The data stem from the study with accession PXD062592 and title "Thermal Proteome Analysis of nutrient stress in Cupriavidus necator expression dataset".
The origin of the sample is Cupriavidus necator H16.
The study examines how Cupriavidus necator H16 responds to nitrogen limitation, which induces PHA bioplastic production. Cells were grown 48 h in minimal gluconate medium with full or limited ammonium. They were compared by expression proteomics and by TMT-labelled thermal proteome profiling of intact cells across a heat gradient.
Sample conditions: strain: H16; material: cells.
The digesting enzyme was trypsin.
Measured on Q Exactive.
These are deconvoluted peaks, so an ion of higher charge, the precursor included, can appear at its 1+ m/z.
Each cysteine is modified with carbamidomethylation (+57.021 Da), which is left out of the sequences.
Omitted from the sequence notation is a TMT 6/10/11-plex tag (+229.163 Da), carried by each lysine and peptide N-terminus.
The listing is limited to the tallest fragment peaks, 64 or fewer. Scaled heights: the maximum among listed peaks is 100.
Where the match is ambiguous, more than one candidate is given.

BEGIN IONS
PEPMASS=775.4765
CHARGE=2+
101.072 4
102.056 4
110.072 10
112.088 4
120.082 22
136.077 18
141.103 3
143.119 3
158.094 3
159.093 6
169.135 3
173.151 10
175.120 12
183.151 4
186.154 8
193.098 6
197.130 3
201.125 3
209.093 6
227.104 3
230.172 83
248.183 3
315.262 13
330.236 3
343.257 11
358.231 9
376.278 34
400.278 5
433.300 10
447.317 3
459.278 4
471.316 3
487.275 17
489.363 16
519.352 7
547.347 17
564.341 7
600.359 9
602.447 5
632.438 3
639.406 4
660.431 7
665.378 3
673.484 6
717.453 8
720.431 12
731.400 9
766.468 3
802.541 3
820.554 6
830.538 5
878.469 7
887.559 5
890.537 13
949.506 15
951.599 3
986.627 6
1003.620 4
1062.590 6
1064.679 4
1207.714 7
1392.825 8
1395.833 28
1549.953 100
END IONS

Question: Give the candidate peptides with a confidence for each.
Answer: IGFIGLGVMGK [0.90]

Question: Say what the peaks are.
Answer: 376.28 = y1 +K | 433.30 = y2 +G | 564.34 = y3 +M | 720.43 = y5 +GV | 890.54 = y7 +GL | 1003.62 = y8 +I | 1207.71 = y10 +GF | 343.26 = b1 +I | 400.28 = b2 +G | 547.35 = b3 +F | 660.43 = b4 +I | 717.45 = b5 +G | 830.54 = b6 +L | 887.56 = b7 +G | 986.63 = b8 +V | 315.26 = a1 | 519.35 = a3 | 632.44 = a4 | 802.54 = a6 | 1549.95 = precursor | 120.08 = imm F | 230.17 = whole tag